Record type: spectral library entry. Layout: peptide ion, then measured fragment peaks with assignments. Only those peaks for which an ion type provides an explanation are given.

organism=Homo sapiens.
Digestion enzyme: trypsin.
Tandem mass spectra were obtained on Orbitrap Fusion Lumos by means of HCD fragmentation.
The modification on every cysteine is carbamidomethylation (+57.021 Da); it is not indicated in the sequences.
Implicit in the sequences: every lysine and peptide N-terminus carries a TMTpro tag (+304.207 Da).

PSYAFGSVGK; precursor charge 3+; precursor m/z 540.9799
120.081 = 46 imm F, 136.076 = 9 imm Y, 145.061 = 2 int GS, 159.113 = 8 int SV-CO, 187.108 = 2 int SV, 191.118 = 2 int AF-CO, 205.097 = 3 int FG, 219.113 = 2 int AF, 274.119 = 10 int FGS-H2O, 292.129 = 3 int FGS
304.209 = 2 y3 2+, 305.215 = 6 cleaved tag, 451.321 = 20 y1, 471.289 = 5 b2-H2O, 489.300 = 12 b2, 508.342 = 100 y2, 607.410 = 13 y3, 624.368 = 6 a3, 634.353 = 6 b3-H2O, 652.363 = 39 b3
694.443 = 6 y4, 695.405 = 4 a4, 705.389 = 2 b4-H2O, 723.400 = 74 b4, 733.453 = 3 y5-H2O, 751.464 = 8 y5, 842.474 = 3 a5, 870.468 = 11 b5, 898.533 = 2 y6, 927.490 = 8 b6
986.526 = 2 a7, 996.511 = 24 b7-H2O, 1014.522 = 7 b7
ID confidence: very strong, 99%